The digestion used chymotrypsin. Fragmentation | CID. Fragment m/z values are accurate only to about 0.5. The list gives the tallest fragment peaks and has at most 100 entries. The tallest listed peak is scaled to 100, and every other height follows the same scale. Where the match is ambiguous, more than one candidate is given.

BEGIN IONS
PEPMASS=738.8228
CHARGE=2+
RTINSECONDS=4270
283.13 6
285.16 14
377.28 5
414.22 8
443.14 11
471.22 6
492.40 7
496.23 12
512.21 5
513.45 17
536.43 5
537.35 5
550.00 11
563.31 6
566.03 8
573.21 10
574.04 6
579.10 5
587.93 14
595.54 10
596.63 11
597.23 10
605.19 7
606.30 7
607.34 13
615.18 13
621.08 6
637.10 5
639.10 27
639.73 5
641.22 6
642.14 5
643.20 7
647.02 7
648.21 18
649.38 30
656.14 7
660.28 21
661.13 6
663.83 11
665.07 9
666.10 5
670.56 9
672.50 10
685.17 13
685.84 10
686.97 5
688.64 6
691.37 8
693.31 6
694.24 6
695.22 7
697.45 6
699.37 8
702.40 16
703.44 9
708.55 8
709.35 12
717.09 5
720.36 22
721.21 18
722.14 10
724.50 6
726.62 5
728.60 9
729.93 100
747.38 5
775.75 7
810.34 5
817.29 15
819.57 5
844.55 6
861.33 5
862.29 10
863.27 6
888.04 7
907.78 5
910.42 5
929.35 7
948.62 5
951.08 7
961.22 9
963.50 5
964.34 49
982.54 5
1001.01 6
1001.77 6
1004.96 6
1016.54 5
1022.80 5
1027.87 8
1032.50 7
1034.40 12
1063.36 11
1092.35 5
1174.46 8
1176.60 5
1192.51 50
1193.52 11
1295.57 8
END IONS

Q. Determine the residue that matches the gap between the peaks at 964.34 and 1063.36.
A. The gap amounts to 99.02; the matching residue is valine (V) at residue mass 99.07.

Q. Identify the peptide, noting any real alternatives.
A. NVSLVM(+15.99)SDTAGTCY (99%)

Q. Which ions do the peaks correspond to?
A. b3-H2O = 283.13 | y2 = 285.16 | b4 = 414.22 | y4 = 443.14 | b5-NH3 = 496.23 | y6-H2O = 597.23 | y6 = 615.18 | b6-NH3 = 643.20 | b6 = 660.28 | b6 isotope = 661.13 | prec-H2O++ = 729.93 | b7 = 747.38 | y8 = 817.29 | b8 = 862.29 | b8 isotope = 863.27 | b9 = 963.50 | y9 = 964.34 | b10 = 1034.40 | y10 = 1063.36 | b12-H2O = 1174.46 | b12 = 1192.51 | b12 isotope = 1193.52 | b13 = 1295.57

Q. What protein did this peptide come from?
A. Immunoglobulin mu heavy chain (P0DOX6), residues 563 to 576.

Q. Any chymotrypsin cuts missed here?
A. Yes, 1: after L4.